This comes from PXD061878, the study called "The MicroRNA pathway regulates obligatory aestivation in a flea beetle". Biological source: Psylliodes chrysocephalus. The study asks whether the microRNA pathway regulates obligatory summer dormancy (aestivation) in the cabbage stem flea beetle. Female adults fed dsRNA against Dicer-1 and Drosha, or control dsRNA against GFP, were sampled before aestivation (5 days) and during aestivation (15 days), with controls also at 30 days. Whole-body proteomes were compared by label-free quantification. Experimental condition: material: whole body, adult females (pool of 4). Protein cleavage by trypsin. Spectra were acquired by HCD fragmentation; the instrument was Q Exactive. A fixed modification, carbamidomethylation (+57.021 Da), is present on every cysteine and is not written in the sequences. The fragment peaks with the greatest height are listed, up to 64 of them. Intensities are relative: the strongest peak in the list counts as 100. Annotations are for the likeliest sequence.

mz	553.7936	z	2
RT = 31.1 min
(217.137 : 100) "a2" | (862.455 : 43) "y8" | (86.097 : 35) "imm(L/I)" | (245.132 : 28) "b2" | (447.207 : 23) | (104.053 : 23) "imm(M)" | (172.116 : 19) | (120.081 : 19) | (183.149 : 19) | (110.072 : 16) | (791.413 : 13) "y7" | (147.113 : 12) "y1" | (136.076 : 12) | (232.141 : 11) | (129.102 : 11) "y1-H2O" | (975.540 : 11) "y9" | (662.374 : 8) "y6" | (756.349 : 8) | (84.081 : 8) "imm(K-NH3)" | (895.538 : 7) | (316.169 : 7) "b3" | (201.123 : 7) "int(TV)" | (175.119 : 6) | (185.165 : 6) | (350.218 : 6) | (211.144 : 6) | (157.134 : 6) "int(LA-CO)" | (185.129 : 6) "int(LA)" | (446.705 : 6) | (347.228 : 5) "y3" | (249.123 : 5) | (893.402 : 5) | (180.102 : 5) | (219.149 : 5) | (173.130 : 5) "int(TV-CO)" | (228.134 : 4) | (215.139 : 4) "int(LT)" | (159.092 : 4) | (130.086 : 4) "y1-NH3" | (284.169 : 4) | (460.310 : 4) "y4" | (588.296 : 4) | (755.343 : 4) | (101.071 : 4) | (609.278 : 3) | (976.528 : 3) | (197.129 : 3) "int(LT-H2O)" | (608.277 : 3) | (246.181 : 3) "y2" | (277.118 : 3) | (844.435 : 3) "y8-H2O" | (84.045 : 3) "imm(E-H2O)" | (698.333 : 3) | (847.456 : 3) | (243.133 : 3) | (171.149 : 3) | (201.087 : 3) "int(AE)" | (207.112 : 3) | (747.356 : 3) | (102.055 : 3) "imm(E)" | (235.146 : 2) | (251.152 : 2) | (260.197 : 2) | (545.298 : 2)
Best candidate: MLAESDLTVK
Certainty: very high, 99%
Modifications: none; Molecular formula: C47H83N11O17S; Monoisotopic mass: 1105.5689 Da; Precursor mass error: +3.4 ppm; Intensity explained: 59%; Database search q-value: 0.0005; From protein: Vitellogenin domain-containing protein (PSYICH_LOCUS9674, A0A9P0D1N7); Protein positions: 592-601; Organism: Psylliodes chrysocephalus; Order taken from the database: S5-D6